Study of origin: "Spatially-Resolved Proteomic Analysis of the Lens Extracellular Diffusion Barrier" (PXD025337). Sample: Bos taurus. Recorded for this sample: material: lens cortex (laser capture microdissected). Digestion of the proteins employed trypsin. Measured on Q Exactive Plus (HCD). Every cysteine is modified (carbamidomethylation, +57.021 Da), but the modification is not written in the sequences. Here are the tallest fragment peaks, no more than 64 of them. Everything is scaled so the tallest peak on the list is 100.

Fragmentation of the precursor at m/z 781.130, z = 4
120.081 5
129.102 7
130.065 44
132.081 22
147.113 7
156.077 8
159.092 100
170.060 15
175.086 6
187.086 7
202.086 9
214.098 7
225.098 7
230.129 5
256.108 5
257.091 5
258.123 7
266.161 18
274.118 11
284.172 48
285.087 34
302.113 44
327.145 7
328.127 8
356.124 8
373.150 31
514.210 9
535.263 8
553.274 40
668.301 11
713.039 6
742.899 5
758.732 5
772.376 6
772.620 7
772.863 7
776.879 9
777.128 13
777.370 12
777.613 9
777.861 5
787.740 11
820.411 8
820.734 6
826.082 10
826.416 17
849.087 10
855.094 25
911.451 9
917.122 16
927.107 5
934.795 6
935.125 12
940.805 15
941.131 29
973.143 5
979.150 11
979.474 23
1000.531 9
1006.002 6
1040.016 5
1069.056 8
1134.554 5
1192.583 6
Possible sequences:
1) WDAWSN(deam)SHHSDSLLSLRPLHIDGPDHK	low
2) WDAWSNSHHSDSLLSLRPLHIDGPDHK at M+1	low
Protein: Beta-crystallin B3 (CRYBB3, P19141); Protein positions: 89-115
Ion assignments for the leading candidate:
y1-H2O: 129.102
y1: 147.113
Imm-W: 159.092
internal SH: 225.098
internal AW-CO: 230.129
internal AW: 258.123
y2-H2O: 266.161
a2: 274.118
y2: 284.172
b2: 302.113
b3: 373.150
y5-H2O: 535.263
y5: 553.274
y6: 668.301
y19+++: 713.039
y13++: 742.899
y20+++: 758.732
prec-NH3++++: 776.879
prec-NH3++++ 13C: 777.128
y21+++: 787.740
y22+++: 826.082
y22+++ 13C: 826.416
y23+++: 855.094
y24+++: 917.122
y25+++: 940.805
y26+++: 979.150
y18++: 1000.531
y19++: 1069.056